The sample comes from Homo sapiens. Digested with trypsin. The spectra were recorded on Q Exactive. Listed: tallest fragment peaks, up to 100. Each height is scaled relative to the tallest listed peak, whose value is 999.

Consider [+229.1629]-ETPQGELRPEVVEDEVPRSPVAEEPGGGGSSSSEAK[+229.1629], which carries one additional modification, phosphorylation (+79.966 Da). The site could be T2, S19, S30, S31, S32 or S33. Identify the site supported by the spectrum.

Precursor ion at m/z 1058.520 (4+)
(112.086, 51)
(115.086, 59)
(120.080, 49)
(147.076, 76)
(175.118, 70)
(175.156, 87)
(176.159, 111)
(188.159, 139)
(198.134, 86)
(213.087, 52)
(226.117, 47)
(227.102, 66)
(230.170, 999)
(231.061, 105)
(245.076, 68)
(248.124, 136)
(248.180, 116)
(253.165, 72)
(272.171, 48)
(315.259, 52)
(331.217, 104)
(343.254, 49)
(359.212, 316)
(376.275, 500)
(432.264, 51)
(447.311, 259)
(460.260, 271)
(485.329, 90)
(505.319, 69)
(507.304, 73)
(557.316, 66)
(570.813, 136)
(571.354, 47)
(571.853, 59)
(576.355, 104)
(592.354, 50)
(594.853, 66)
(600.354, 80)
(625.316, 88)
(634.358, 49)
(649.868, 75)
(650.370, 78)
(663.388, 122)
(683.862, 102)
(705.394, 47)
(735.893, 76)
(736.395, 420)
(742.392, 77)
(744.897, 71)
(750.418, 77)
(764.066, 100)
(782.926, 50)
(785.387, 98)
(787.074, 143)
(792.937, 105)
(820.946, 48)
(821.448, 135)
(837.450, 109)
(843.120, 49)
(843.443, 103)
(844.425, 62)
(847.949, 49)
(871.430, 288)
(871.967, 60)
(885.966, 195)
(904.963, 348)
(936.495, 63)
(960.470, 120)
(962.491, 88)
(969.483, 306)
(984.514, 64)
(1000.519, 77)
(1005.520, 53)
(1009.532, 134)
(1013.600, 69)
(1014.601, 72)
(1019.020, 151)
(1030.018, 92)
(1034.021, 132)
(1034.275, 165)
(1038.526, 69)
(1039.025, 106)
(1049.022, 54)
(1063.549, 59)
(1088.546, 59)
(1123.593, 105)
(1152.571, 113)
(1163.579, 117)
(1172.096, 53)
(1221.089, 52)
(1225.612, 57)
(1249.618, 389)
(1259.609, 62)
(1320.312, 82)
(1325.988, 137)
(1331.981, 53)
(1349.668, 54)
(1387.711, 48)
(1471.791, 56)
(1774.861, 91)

Site: S19. Peptide: [+229.1629]-ETPQGELRPEVVEDEVPRS[+79.9663]PVAEEPGGGGSSSSEAK[+229.1629]. Localization to S19 is in line with y(11) at 1152.571, y(12) at 1249.618 and y(17) at 1774.861; localization to S30 is not. S19 fits y(6) at 837.450, y(11) at 1152.571 and y(12) at 1249.618; the alternative, S31, fails to. Compatible with y(6) at 837.450, y(11) at 1152.571 and y(12) at 1249.618: S19. Not compatible: S32.

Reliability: 0.99
Assigned peaks: 112.086 (immonium R-NH3); 226.117 (internal PQ); 227.102 (internal PE); 230.170 (intact tag); 245.076 (internal ED); 331.217 (a(1)); 359.212 (b(1)); 376.275 (y(1)); 432.264 (a(2)); 447.311 (y(2)); 460.260 (b(2)); 557.316 (b(3)); 570.813 (b(8) 2+); 576.355 (y(3)); 625.316 (y(12) 2+); 663.388 (y(4)); 683.862 (b(10) 2+); 742.392 (b(5)); 750.418 (y(5)); 764.066 (b(18) 3+); 782.926 (b(12) 2+); 837.450 (y(6)); 843.443 (a(6)); 871.430 (b(6)); 904.963 (b(14) 2+); 969.483 (b(15) 2+); 984.514 (b(7)); 1019.020 (b(16) 2+); 1034.021 (precursor-H3PO4 4+); 1034.275 (precursor-H3PO4 4+ 13C); 1038.526 (y(9)); 1049.022 (y(20)-H3PO4 2+); 1123.593 (b(8)-NH3); 1152.571 (y(11)); 1249.618 (y(12)); 1774.861 (y(17))